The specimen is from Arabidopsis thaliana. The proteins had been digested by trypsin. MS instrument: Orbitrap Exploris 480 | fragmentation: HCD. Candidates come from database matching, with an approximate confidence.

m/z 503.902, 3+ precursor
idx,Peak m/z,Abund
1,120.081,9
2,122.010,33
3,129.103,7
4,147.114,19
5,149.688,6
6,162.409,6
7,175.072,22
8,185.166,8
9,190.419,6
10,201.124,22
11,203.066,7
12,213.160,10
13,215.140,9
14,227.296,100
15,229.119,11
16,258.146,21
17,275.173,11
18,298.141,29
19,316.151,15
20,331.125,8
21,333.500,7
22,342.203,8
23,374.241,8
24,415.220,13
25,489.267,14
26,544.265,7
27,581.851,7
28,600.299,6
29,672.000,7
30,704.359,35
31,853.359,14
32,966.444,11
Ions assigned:
* 147.114 = y1
* 275.173 = y2
* 374.241 = y3
* 489.267 = y4
* 704.359 = y6
* 853.359 = y7
* 966.444 = y8
* 203.066 = b2
* 316.151 = b3
* 415.220 = b4
* 544.265 = b5
* 129.103 = y1-H2O
* 258.146 = y2-NH3
* 600.299 = y5-NH3
* 298.141 = b3-H2O
* 175.072 = a2
* 185.166 = internal-LV-CO
* 201.124 = internal-SL
* 213.160 = internal-LV
* 229.119 = internal-VE
* 331.125 = internal-SQD
* 342.203 = internal-LVE
Peptide: DSLVELC[+45.9877]SQDVQK (confident, 99%)
Modifications: methylthio (MMTS) blocking on C7
Formula: C61H104N16O24S2
Intensity explained: 62%
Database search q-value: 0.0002